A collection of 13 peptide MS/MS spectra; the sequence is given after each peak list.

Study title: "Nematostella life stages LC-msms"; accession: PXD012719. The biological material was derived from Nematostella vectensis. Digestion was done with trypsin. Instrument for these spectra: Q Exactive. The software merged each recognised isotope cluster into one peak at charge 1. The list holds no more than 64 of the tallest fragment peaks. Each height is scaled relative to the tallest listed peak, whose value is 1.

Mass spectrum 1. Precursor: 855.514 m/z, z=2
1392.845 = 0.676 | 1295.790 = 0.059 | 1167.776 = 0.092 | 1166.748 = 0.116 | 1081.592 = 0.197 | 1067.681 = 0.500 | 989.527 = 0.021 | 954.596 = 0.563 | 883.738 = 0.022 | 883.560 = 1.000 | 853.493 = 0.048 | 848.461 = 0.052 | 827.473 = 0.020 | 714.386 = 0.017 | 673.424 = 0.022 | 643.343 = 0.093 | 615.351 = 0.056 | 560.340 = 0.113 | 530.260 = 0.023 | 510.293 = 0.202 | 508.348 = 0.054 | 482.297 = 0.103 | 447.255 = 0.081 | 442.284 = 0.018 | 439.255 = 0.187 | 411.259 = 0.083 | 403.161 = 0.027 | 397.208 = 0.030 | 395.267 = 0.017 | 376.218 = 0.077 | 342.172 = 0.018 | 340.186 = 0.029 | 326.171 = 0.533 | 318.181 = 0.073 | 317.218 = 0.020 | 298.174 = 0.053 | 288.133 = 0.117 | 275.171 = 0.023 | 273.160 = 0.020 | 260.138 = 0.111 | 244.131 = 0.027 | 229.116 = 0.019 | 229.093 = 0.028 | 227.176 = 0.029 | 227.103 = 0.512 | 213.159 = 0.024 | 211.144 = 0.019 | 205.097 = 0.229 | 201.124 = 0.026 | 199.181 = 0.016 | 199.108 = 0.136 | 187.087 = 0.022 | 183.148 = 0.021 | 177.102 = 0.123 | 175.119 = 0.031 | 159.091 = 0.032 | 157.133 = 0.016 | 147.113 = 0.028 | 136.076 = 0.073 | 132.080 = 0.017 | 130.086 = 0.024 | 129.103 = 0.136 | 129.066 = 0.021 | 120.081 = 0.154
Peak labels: y1 = 147.113, y2 = 275.171, y3 = 376.218, y4 = 447.255, y5 = 560.340, y6 = 673.424, y8 = 883.560, y8++ = 442.284, y9 = 954.596, y10 = 1067.681, y11 = 1166.748, y12 = 1295.790, y13 = 1392.845, b2 = 205.097, b3 = 318.181, b6 = 643.343, b8 = 827.473, y1-H2O = 129.103, y1-NH3 = 130.086, b2-H2O = 187.087, a2 = 177.102, a6 = 615.351, internal LP-CO = 183.148, internal PE-CO = 199.108, internal LI-CO = 199.181, internal EV-CO = 201.124, internal LP = 211.144, internal VL = 213.159, internal PE = 227.103, internal LI = 227.176, internal EV = 229.116, internal PEV = 326.171, internal LPE = 340.186, internal LAPL = 395.267, internal LPEV = 439.255, internal PLILA = 508.348, internal PEVLA = 510.293, immonium F = 120.081
Rank 1: GFLPEVLAPLILATQK, probability 0.99
Formula: C82H136N18O21

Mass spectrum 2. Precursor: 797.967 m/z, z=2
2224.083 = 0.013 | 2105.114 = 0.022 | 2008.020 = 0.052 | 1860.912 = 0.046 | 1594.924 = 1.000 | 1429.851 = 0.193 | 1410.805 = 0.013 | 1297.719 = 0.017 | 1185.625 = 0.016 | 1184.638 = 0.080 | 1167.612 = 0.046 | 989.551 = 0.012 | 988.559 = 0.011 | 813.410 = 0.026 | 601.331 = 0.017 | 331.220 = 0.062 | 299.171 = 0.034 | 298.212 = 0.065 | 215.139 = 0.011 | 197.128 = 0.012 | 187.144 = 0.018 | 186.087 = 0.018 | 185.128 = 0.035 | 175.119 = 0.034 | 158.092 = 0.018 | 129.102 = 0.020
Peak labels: y1 = 175.119, y2 = 331.220, y10 = 1184.638, y11 = 1297.719, y12 = 1410.805, b2 = 185.128, b3 = 298.212, y1-NH3 = 158.092, y10-NH3 = 1167.612, precursor = 1594.924
Rank 1: IALLPLLQAESDRR, probability 0.90
Formula: C70H123N21O21

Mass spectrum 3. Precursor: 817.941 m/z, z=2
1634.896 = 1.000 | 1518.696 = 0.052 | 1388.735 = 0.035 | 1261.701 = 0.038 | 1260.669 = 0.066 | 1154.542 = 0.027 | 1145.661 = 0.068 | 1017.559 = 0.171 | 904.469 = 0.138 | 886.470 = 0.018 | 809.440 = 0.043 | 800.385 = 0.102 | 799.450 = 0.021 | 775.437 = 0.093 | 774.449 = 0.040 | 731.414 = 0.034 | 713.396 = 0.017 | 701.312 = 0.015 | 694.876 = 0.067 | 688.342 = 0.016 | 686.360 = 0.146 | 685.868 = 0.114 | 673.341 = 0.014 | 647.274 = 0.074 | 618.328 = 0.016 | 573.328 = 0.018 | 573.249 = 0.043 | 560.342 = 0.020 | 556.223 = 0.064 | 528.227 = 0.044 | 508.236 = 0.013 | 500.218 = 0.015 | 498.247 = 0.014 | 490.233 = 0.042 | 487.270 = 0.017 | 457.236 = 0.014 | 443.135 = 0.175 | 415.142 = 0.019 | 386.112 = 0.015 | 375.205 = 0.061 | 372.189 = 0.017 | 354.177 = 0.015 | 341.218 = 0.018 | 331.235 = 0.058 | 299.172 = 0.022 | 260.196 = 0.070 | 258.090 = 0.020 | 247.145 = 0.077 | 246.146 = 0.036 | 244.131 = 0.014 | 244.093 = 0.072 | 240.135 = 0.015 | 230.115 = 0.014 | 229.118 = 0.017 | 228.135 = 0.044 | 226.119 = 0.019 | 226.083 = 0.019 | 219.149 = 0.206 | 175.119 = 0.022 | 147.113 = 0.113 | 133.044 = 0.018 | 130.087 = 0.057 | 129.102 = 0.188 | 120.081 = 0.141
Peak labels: y1 = 147.113, y2 = 260.196, y3 = 331.235, y5 = 560.342, y7 = 775.437, y8 = 904.469, y9 = 1017.559, y10 = 1145.661, y10++ = 573.328, y11 = 1260.669, y12 = 1388.735, y12++ = 694.876, b2 = 247.145, b3 = 375.205, b4 = 490.233, b5 = 618.328, b6 = 731.414, b12++ = 688.342, y1-H2O = 129.102, y1-NH3 = 130.087, y8-H2O = 886.470, y12-H2O++ = 685.868, y12-NH3++ = 686.360, b6-H2O = 713.396, a2 = 219.149, precursor-NH3++ = 809.440, internal VQ = 228.135, internal TQ = 230.115, internal QD = 244.093, internal DK = 244.131, internal QDK = 372.189, immonium F = 120.081
Rank 1: FVQDKLENTTQALK, probability 0.99
Formula: C72H119N19O24

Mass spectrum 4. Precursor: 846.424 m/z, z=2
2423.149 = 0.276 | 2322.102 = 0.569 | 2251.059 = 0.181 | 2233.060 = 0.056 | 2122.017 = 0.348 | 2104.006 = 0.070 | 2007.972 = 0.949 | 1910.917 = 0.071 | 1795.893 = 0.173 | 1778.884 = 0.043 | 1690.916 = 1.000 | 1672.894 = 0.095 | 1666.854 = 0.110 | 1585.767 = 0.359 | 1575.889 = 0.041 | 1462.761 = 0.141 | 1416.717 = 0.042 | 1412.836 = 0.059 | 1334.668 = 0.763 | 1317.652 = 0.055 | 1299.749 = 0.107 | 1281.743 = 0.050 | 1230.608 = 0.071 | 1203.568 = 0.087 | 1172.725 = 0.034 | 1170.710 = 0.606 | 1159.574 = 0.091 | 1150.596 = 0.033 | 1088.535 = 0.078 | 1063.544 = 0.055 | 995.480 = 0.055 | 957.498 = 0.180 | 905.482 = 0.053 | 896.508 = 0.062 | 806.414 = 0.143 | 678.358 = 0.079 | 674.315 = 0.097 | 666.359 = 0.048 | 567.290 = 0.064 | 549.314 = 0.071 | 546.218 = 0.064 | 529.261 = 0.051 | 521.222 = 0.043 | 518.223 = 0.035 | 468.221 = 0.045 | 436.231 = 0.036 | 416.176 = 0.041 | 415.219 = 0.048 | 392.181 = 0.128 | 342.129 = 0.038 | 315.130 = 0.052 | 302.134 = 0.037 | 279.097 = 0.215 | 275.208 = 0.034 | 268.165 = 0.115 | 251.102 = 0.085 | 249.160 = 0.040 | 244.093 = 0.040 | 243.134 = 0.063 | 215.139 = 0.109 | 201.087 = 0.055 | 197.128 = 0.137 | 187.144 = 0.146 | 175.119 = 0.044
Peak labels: y8 = 957.498, y9 = 1088.535, y10 = 1159.574, y11 = 1230.608, a2 = 249.160
Rank 1: IYNAAAMPMLGHFQK, probability 0.90
Formula: C77H118N20O19S2

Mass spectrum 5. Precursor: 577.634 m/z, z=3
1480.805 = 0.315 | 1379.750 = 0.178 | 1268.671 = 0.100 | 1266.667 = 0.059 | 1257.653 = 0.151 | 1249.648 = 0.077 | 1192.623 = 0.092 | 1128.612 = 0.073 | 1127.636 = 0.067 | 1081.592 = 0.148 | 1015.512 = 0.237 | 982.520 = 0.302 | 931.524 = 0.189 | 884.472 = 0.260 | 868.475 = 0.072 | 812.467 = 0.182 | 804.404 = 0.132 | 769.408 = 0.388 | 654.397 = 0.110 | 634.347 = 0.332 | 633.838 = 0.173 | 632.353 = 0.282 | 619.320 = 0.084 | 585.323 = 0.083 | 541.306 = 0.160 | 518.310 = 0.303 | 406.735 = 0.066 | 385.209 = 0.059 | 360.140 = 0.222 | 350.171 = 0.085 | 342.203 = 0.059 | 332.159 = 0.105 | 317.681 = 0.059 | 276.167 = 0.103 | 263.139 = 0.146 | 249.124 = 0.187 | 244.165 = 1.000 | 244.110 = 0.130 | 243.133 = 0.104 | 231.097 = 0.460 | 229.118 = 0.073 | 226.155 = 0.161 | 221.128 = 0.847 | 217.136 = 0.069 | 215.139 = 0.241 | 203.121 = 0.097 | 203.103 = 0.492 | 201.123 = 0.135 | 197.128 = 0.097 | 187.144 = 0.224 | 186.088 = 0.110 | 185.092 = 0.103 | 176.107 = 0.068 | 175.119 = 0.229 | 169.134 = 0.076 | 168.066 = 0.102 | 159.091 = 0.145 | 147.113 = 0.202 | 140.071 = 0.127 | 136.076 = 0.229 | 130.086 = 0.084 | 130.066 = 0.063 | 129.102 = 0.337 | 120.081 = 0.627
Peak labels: y1 = 147.113, y2 = 244.165, y10 = 1127.636, b2 = 231.097, b3 = 360.140, y1-H2O = 129.102, y1-NH3 = 130.086, y2-H2O = 226.155, a2 = 203.103, internal IDL = 342.203
Rank 1: TEEIMGEIDLLKDPK, probability 0.90
Formula: C75H127N17O27S

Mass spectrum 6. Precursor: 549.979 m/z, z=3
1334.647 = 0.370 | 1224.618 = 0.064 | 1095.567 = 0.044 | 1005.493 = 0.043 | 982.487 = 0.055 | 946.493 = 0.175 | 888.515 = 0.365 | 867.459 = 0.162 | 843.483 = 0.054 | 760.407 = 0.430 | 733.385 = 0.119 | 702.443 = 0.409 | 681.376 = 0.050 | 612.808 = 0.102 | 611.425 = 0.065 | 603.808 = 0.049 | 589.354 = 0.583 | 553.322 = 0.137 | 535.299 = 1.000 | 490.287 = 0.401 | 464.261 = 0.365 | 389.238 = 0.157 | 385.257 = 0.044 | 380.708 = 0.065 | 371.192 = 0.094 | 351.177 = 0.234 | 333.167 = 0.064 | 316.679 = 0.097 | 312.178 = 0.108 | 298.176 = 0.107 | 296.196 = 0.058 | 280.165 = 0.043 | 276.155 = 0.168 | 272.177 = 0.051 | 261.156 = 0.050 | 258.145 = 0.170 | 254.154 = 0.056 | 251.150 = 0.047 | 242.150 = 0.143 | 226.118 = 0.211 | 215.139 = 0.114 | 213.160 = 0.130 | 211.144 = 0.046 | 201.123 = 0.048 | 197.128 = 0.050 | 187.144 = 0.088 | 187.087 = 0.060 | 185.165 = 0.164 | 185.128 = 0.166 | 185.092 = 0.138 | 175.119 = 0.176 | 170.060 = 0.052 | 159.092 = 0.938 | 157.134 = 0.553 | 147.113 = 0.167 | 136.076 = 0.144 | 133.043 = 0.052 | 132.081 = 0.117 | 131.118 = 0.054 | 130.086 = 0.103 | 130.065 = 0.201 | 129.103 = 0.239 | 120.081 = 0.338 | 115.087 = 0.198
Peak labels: y1 = 147.113, y2 = 276.155, y3 = 389.238, y4 = 490.287, y5 = 589.354, y6 = 702.443, y7 = 888.515, b3 = 351.177, b4 = 464.261, b5 = 535.299, b6++ = 316.679, b7 = 760.407, b7++ = 380.708, b8 = 946.493, y1-H2O = 129.103, y1-NH3 = 130.086, y2-H2O = 258.145, b3-H2O = 333.167, internal LA-CO = 157.134, internal LA = 185.128, internal LV-CO = 185.165, internal TL-CO = 187.144, internal TL-H2O = 197.128, internal VT = 201.123, internal LV = 213.160, internal TL = 215.139, internal PQ = 226.118, internal HL = 251.150, immonium W = 159.092
Rank 1: NVHLAPQWLVTLEK, probability 0.99
Formula: C77H122N20O20

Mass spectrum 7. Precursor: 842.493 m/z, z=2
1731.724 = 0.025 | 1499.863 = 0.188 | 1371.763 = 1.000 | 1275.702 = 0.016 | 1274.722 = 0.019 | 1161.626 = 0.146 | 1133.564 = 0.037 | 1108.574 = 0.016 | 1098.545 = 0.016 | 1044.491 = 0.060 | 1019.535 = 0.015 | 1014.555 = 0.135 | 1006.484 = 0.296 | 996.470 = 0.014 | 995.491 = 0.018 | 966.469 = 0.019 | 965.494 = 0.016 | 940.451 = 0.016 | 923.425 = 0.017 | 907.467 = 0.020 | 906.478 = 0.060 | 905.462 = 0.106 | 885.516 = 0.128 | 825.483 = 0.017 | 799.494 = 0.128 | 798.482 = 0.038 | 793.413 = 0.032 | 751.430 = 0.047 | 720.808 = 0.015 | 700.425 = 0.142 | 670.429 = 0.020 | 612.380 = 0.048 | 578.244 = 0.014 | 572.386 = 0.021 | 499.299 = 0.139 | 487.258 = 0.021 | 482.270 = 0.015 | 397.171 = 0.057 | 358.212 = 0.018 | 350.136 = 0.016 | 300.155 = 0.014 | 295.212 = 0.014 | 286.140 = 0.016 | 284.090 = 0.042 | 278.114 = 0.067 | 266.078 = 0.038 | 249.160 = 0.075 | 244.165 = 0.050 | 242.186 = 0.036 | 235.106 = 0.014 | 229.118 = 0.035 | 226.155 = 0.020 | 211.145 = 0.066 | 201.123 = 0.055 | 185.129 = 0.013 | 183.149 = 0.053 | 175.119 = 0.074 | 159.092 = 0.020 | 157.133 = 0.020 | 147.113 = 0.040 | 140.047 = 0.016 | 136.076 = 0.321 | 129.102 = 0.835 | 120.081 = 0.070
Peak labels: y1 = 175.119, y4 = 499.299, y5 = 612.380, y7 = 798.482, y8 = 885.516, y9 = 1014.555, y10 = 1161.626, y12 = 1371.763, y13 = 1499.863, b2 = 185.129, b6 = 670.429, y4-NH3 = 482.270, b3-H2O = 295.212, a2 = 157.133, internal PLF = 358.212, internal PLFE = 487.258, immonium F = 120.081
Rank 1: ALKPLFESSVLPNLR, probability 0.99
Formula: C78H130N20O21

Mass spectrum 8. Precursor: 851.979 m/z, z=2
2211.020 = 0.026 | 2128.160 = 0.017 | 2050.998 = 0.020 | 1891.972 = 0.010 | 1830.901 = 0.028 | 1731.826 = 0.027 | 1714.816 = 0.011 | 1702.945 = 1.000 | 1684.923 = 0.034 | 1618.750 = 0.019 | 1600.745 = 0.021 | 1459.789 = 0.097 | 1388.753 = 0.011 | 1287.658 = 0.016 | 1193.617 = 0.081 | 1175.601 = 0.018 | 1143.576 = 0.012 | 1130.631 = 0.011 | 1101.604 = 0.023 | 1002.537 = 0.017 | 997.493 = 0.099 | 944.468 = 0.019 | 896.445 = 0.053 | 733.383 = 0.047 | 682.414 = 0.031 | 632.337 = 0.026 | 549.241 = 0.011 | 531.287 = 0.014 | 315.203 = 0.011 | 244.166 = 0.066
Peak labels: y2 = 244.166, y3 = 315.203, b4 = 549.241, b8 = 1002.537, b9 = 1101.604, b12 = 1388.753, b13 = 1459.789, precursor = 1702.945
Rank 1: NRYDILNIVSSLAPK, probability 0.90
Formula: C76H127N21O23

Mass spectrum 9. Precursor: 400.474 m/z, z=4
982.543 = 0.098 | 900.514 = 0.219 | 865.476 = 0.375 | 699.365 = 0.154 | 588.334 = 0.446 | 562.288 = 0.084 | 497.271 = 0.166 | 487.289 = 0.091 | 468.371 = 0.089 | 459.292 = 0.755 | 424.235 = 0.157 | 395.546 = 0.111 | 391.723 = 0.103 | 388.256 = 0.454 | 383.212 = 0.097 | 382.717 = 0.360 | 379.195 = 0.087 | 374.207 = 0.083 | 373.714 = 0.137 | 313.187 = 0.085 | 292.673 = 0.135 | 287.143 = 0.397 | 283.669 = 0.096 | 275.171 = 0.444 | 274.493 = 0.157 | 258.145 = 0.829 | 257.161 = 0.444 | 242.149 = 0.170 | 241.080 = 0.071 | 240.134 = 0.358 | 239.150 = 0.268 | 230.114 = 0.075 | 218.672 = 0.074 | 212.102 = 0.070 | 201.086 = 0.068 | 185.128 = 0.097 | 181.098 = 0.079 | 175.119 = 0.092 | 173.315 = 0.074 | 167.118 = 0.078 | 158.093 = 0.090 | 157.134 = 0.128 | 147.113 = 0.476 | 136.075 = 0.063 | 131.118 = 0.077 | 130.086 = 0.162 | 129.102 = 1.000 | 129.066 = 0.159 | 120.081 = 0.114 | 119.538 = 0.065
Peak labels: y1 = 147.113, y2 = 275.171, y3 = 388.256, y4 = 459.292, y5 = 588.334, b2++ = 129.102, b4 = 487.289, b5++ = 292.673, b7++ = 391.723, y1-NH3 = 130.086, y2-H2O = 257.161, y2-NH3 = 258.145, y6-NH3 = 699.365, b5-H2O++ = 283.669, b7-H2O++ = 382.717, b7-NH3++ = 383.212, b8-H2O = 865.476, b9-H2O++ = 497.271, b10-NH3++ = 562.288, internal AI-CO = 157.134, internal AI = 185.128, internal EA = 201.086, internal TQ-H2O = 212.102, internal TQ = 230.114, internal IQ = 242.149, internal AIQ = 313.187
Rank 1: KKETPPTTQEAIQK, probability 0.99
Formula: C69H119N19O24

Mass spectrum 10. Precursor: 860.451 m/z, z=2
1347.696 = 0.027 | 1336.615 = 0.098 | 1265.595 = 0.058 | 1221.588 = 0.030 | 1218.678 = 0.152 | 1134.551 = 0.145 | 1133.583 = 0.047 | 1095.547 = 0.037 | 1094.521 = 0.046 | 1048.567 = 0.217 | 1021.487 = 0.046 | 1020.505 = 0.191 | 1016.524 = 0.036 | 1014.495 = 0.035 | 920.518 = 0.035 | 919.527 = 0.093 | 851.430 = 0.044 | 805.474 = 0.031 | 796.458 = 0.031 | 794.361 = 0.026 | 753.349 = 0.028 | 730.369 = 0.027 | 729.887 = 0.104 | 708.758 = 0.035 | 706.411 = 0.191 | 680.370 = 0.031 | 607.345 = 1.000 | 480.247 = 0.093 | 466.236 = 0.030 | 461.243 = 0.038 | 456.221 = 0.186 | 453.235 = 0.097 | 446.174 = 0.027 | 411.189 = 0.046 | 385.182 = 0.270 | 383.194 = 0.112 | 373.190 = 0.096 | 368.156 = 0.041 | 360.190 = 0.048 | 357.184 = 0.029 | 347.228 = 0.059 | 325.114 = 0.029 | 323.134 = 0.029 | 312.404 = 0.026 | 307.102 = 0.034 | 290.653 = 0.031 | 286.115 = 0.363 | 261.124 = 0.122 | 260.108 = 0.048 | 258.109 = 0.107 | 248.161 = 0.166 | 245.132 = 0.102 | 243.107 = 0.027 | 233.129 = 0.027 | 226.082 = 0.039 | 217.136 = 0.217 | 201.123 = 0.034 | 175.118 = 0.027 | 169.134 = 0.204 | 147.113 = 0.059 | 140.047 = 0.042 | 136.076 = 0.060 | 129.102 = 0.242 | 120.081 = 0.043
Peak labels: y1 = 147.113, y2 = 248.161, y3 = 347.228, y5 = 607.345, y6 = 706.411, y7 = 805.474, y8 = 919.527, y9 = 1048.567, y11 = 1218.678, y12 = 1347.696, b2 = 245.132, b3 = 373.190, b9 = 1014.495, y1-H2O = 129.102, y13-NH3++ = 729.887, b10-H2O = 1095.547, a2 = 217.136, internal VT = 201.123, internal PY-CO = 233.129, internal QE = 258.109, internal MQ = 260.108, internal PY = 261.124, internal VPY = 360.190, internal PYVT = 461.243, immonium Y = 136.076
Rank 1: LMQEGIENVVPYVTK, probability 0.99
Formula: C77H126N18O24S

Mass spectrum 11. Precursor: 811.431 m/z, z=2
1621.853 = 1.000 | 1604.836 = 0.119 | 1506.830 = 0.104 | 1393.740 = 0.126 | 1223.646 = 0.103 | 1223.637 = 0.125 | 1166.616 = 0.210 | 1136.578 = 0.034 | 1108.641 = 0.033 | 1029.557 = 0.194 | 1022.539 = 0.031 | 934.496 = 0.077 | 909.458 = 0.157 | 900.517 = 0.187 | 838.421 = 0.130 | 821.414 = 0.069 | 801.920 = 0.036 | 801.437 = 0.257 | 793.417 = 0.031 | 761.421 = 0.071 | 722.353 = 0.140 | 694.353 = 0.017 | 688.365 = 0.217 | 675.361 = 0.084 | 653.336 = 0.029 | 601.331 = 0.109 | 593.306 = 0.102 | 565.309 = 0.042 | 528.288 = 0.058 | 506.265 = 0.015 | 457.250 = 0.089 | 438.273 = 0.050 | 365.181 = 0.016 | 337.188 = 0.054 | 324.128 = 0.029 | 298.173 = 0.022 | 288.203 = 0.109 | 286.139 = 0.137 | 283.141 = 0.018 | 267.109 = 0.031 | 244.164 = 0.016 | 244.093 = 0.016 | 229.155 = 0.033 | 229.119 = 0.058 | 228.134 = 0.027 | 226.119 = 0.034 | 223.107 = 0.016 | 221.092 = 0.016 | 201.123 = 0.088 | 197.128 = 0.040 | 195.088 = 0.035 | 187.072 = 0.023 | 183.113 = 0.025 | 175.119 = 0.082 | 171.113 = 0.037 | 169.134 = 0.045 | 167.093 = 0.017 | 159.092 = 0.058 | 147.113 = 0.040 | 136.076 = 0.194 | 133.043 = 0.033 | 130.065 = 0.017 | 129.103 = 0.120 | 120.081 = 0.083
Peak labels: y1 = 175.119, y2 = 288.203, y5 = 601.331, y6 = 688.365, y8 = 900.517, y9 = 1029.557, y10 = 1166.616, y11 = 1223.637, y13 = 1393.740, y14 = 1506.830, b2 = 229.119, b3 = 286.139, b6 = 593.306, b7 = 722.353, b8 = 821.414, b9 = 934.496, a2 = 201.123, a6 = 565.309, a7 = 694.353, a8 = 793.417, precursor = 1621.853, internal GH-CO = 167.093, internal LG = 171.113, internal GH = 195.088, internal GIG = 228.134, internal HE = 267.109, internal GHE = 324.128
Rank 1: DLGIGHEVLSPSELR, probability 0.99
Formula: C70H116N20O24

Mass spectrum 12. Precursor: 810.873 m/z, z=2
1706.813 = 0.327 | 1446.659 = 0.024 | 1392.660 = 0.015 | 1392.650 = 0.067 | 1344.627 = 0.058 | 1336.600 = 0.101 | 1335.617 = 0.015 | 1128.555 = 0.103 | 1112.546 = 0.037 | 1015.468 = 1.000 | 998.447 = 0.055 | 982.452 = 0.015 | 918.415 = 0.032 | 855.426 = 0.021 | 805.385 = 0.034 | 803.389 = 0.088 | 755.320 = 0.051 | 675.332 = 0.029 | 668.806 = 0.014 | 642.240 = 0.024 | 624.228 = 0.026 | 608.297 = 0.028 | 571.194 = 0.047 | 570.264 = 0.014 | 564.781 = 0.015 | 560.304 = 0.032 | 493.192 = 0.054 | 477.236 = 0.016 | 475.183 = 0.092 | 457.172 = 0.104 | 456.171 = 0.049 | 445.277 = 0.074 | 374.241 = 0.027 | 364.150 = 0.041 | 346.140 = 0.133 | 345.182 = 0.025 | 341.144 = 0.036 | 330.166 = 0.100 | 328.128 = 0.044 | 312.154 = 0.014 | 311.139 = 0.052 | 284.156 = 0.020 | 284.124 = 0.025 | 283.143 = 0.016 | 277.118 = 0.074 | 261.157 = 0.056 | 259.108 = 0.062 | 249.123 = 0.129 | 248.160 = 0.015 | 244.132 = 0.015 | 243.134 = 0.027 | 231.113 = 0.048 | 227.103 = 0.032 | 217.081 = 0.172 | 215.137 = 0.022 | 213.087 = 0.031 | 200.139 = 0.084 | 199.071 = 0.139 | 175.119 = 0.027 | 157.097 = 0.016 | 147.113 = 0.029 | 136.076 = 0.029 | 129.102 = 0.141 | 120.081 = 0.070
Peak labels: y1 = 147.113, y2 = 261.157, y3 = 374.241, y4 = 445.277, y5 = 560.304, y6 = 675.332, y7 = 803.389, y8 = 918.415, y9 = 1015.468, y10 = 1128.555, y10++ = 564.781, y12 = 1344.627, b2 = 277.118, b3 = 364.150, b4 = 493.192, y1-H2O = 129.102, y2-NH3 = 244.132, y9-NH3 = 998.447, b2-H2O = 259.108, b3-H2O = 346.140, b4-H2O = 475.183, a2 = 249.123, internal SE-H2O = 199.071, internal PD = 213.087, internal EL-CO = 215.137, internal SE = 217.081, internal EL = 243.134, internal SEL-H2O = 312.154, internal SEL = 330.166, internal PDQ = 341.144, internal PDQD = 456.171, internal FSEL = 477.236, internal PDQDDA = 642.240, immonium F = 120.081
Rank 1: EFSELPDQDDALNK, probability 0.99
Formula: C69H105N17O28

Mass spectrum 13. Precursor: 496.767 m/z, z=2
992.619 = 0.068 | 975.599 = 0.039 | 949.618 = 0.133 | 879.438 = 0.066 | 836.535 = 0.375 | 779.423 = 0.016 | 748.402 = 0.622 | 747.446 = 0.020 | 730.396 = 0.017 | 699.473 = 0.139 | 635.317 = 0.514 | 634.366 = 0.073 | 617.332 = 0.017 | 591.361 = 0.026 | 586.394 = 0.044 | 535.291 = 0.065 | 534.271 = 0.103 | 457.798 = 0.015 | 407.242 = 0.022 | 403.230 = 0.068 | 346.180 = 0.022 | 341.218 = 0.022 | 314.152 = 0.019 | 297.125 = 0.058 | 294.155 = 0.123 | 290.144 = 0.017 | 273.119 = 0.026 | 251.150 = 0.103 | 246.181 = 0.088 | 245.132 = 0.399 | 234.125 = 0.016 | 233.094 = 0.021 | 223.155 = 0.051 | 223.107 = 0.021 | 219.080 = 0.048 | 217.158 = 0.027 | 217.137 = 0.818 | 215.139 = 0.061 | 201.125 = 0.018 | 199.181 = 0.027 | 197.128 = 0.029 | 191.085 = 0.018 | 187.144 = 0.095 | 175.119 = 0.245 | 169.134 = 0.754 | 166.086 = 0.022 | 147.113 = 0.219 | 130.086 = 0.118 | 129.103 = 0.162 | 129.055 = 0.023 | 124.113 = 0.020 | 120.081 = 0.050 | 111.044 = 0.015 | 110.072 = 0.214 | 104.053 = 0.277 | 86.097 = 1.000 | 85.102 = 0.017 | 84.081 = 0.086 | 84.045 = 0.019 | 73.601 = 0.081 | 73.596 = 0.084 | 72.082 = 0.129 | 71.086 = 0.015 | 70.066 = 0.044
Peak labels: y1 = 175.119, y2 = 290.144, y3 = 403.230, y4 = 534.271, y5 = 635.317, y6 = 748.402, y7 = 879.438, b2 = 245.132, y2-NH3 = 273.119, y6-H2O = 730.396, a2 = 217.137, internal IT-CO = 187.144, internal IT-H2O = 197.128, internal IT = 215.139, internal TM = 233.094, internal MIT = 346.180, immonium L/I = 86.097, immonium M = 104.053
Rank 1: LMITMLDR, probability 0.99
Formula: C42H77N11O12S2